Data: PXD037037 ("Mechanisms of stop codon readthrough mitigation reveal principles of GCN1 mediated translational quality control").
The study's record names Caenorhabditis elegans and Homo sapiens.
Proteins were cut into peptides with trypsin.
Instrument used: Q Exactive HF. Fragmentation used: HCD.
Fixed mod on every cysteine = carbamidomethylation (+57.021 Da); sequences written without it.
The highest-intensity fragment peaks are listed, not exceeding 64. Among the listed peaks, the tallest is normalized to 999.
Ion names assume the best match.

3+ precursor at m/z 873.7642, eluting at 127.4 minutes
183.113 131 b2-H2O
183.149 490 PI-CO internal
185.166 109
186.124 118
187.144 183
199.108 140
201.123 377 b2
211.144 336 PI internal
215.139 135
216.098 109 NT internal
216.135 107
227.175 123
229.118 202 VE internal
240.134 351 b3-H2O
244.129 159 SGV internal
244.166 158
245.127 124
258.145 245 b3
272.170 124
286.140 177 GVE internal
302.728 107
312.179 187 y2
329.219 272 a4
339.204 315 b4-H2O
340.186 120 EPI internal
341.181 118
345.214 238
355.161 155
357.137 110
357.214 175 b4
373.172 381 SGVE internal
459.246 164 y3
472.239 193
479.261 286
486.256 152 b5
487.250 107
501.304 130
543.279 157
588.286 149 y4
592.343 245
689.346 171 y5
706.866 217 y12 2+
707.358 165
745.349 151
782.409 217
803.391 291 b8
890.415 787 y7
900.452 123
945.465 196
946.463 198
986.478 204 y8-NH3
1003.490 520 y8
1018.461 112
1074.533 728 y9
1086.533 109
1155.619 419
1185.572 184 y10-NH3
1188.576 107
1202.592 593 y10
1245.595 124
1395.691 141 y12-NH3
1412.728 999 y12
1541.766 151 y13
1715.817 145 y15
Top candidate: ISGVEVAM[+15.9949]TSSEPIQALSNTEFHR (near certain, 99%)
Theoretical neutral mass: 2618.2646 Da; Precursor mass error: +2.3 ppm; Backbone bonds with an ion: 16 of 23; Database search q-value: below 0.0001; From protein: DNA polymerase alpha subunit B (div-1, Q21625); Taxon: Caenorhabditis elegans; Measured neutral mass: 2618.271 Da; Residues whose order the peaks leave open: I1-S2, V6-M8, P13-I14, S18-N19, H23-R24